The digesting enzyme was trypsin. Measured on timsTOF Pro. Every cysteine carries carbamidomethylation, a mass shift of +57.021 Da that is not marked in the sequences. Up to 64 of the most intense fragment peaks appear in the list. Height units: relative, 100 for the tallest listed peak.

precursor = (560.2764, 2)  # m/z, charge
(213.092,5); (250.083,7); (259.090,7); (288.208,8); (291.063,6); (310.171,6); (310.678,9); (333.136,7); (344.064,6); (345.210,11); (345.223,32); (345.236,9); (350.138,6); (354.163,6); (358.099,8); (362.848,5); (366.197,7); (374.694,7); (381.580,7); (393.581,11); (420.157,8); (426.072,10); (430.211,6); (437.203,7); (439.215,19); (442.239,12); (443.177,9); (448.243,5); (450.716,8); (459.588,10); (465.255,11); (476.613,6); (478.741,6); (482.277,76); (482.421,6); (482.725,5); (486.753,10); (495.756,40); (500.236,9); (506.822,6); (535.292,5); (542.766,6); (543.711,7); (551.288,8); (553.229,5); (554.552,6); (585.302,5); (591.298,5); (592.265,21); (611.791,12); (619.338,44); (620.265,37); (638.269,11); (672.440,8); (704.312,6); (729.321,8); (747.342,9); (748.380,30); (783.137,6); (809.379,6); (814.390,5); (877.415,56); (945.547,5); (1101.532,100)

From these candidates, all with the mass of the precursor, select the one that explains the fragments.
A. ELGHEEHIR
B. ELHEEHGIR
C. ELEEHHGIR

Which one? C, ELEEHHGIR.

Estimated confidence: 0.99
Fragment matches: y4 (482.277), y7 (877.415), y5 (619.338), y8²⁺ (495.756), b5-H2O (620.265), y3 (345.223), y6 (748.380), y7²⁺ (439.215), b5 (638.269), y4-NH3 (465.255), y8-H2O²⁺ (486.753), EE internal (259.090), y6²⁺ (374.694), y5²⁺ (310.171), b3-H2O (354.163), y7-H2O²⁺ (430.211)